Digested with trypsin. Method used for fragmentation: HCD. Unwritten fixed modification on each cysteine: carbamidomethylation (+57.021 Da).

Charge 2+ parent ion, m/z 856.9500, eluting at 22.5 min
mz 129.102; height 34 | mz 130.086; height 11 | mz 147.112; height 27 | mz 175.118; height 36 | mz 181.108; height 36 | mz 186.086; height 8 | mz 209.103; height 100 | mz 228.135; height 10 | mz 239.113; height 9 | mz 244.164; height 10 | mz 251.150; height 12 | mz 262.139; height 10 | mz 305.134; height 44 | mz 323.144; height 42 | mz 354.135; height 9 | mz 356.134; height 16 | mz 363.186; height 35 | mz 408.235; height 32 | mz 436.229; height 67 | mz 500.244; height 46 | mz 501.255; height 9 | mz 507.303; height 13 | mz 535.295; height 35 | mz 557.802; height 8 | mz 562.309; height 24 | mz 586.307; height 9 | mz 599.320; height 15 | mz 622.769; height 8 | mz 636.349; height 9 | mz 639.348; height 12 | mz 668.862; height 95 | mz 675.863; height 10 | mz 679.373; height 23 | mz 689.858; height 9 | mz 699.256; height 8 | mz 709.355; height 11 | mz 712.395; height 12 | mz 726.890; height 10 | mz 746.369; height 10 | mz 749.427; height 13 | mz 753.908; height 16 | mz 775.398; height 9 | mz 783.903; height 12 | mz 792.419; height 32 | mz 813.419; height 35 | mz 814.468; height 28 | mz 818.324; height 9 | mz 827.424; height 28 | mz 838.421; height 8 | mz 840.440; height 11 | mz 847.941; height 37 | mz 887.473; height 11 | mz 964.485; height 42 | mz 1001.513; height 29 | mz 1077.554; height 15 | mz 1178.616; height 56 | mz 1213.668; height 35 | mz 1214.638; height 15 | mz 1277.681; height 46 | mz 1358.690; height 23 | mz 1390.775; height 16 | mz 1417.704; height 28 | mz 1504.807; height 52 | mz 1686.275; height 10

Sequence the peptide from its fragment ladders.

Since the precursor at m/z 856.9500 has charge 2+, its neutral mass is 1711.885 Da.

y ladder, read from the C-terminal end, beginning with water plus a proton (19.018):
y1 147.112: +128.094 = K
y2 262.139: +115.027 = D
y3 363.186: +101.047 = T
y4 500.244: +137.058 = H
y5 599.320: +99.076 = V
y6 712.395: +113.075 = L/I
y7 827.424: +115.029 = D
y8 964.485: +137.061 = H
y9 1077.554: +113.069 = L/I
y10 1178.616: +101.062 = T
y11 1277.681: +99.065 = V
y12 1390.775: +113.094 = L/I
y13 1504.807: +114.032 = N
Gap from the last y ion to MH+: 208.09 = a gap that fits A + H (order open)

Start at 1.007 (a proton) and follow the b series from the N-terminus:
b2 209.103: +208.096 = a gap that fits A + H (order open)
b3 323.144: +114.041 = N
b4 436.229: +113.085 = L/I
b5 535.295: +99.066 = V
b6 636.349: +101.054 = T
b7 749.427: +113.078 = L/I
b9 1001.513: +252.086 = a gap that fits D + H (order open)
b11 1213.668: +212.155 = a gap that fits L/I + V (order open)

Partial sequence: <208.096>NLVTLHDLVHTDK. L = Leu or Ile.

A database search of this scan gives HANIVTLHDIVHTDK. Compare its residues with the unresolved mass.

- HA: calculated 208.096, observed 208.096
Its calculated mass is 1711.901 Da, and the precursor gives 1711.885.

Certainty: probable
Assigned peaks: 129.102 = y_1-H2O | 130.086 = y_1-NH3 | 147.112 = y_1 | 181.108 = a_2 | 186.086 = internal-AN | 209.103 = b_2 | 228.135 = internal-NI | 239.113 = internal-HT | 251.150 = internal-LH | 262.139 = y_2 | 305.134 = b_3-H2O | 323.144 = b_3 | 363.186 = y_3 | 408.235 = a_4 | 436.229 = b_4 | 500.244 = y_4 | 501.255 = b_9^2+ | 507.303 = a_5 | 535.295 = b_5 | 557.802 = b_10^2+ | 599.320 = y_5 | 636.349 = b_6 | 639.348 = y_11^2+ | 675.863 = b_12^2+ | 712.395 = y_6 | 749.427 = b_7 | 775.398 = b_14-NH3^2+ | 783.903 = b_14^2+ | 827.424 = y_7 | 847.941 = precursor-H2O^2+ | 964.485 = y_8 | 1001.513 = b_9 | 1077.554 = y_9 | 1178.616 = y_10 | 1213.668 = b_11 | 1277.681 = y_11 | 1390.775 = y_12 | 1504.807 = y_13